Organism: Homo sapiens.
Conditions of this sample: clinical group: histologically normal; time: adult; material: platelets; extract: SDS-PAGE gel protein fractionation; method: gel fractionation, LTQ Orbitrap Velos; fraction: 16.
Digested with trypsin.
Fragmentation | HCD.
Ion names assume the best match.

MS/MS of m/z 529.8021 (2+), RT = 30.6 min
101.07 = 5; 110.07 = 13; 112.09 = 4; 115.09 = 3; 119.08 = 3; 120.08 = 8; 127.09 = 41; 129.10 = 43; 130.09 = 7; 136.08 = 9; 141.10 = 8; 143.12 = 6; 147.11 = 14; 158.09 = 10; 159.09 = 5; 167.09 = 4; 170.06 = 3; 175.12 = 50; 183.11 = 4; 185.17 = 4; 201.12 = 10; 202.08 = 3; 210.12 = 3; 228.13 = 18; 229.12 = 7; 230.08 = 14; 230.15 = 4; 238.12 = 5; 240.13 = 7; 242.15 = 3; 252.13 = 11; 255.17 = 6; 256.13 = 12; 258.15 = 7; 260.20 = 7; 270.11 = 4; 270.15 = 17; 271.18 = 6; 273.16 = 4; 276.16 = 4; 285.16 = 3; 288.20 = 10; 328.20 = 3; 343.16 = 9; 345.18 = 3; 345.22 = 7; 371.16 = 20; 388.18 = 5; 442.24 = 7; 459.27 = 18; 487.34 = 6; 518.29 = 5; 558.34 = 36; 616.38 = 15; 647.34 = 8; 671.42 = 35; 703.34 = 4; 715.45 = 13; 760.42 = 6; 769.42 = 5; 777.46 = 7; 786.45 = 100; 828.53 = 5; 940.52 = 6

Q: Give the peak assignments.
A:
175.12 y(1)+
288.20 y(2)+
345.22 y(3)+
459.27 y(4)+
558.34 y(5)+
671.42 y(6)+
786.45 y(7)+
273.16 b(2)+
388.18 b(3)+
158.09 y(1)-NH3+
271.18 y(2)-NH3+
328.20 y(3)-NH3+
442.24 y(4)-NH3+
769.42 y(7)-NH3+
256.13 b(2)-NH3+
371.16 b(3)-NH3+
201.12 internal DI-CO
229.12 internal DI
285.16 internal NGL
112.09 Imm-R-NH3

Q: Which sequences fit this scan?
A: [Carbamyl]-TKDIVNGLR (99%)